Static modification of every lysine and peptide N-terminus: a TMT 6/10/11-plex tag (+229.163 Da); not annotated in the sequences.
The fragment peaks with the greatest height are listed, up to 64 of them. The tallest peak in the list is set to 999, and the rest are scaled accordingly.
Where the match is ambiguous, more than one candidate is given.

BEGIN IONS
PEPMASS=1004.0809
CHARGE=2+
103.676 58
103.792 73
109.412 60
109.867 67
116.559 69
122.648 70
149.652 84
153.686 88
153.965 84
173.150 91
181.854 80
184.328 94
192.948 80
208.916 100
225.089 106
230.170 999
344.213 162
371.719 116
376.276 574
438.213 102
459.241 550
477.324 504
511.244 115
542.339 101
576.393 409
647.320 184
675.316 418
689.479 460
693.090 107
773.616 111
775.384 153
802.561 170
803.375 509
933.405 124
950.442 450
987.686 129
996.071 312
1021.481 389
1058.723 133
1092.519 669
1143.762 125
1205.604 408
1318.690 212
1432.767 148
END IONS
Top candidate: NDSEQFAALLLVTK [0.99]
PTMs: only the fixed ones
Chemical formula: C85[13C]8H153N19[15N]2O27
Mass error: +0.9 ppm
Bonds covered: 12 of 13
Precursor neutral mass: 2006.147 Da
Residues the ladder does not order: S3-E4
Annotation:
- 230.17: tag ion
- 344.21: b1
- 376.28: y1
- 459.24: b2
- 477.32: y2
- 576.39: y3
- 647.32: a4
- 675.32: b4
- 689.48: y4
- 775.38: a5
- 802.56: y5
- 803.38: b5
- 950.44: b6
- 1021.48: b7
- 1092.52: b8
- 1205.60: b9
- 1318.69: b10

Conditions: Sample from Canis lupus familiaris. The sample: strain: MDCK-II. Proteins were proteolysed with trypsin. MS used: Orbitrap Fusion Lumos.